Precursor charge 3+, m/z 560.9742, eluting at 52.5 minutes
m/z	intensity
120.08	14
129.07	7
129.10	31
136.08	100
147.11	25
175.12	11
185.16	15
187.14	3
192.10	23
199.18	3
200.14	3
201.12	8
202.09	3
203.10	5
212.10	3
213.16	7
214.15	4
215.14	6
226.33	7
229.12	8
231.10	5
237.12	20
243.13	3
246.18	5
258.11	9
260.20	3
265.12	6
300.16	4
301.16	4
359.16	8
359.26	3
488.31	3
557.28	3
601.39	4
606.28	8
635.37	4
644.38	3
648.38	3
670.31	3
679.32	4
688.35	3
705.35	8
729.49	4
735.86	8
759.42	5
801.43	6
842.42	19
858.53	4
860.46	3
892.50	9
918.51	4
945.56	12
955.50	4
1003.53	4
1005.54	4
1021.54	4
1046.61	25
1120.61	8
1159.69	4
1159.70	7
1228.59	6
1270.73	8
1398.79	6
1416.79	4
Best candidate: YTEQITSEKLELVK
Confidence in the match: very strong, 99%
Formula: C75H125N17O26
Calculated monoisotopic mass: 1679.8982 Da
Error: +1.5 ppm
Explained intensity: 60%
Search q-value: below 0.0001
Protein match: NADH dehydrogenase [ubiquinone] 1 alpha subcomplex subunit 5 (Ndufa5, Q63362)
Neutral mass: 1679.901 Da
Annotated peaks:
147.11: y1
246.18: y2
359.26: y3
488.31: y4
601.39: y5
729.49: y6
858.53: y7
945.56: y8
1046.61: y9
1159.69: y10
644.38: y11 2+
1416.79: y12
759.42: y13 2+
265.12: b2
129.10: y1-H2O
1270.73: y11-NH3
635.37: y11-H2O 2+
1398.79: y12-H2O
237.12: a2
185.16: int. LV-CO
187.14: int. IT-CO
203.10: int. TE-CO
213.16: int. LV
215.14: int. IT
231.10: int. TE
243.13: int. LE
258.11: int. EQ
359.16: int. TEQ
136.08: imm(Y)

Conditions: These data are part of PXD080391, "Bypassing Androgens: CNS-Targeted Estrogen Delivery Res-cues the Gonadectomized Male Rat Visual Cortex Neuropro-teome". Organism(s): Rattus norvegicus. The sample: strain: Brown Norway; material: visual cortex. Peptides were produced with trypsin as the protease. The experiment used Orbitrap Exploris 480 as its mass spectrometer.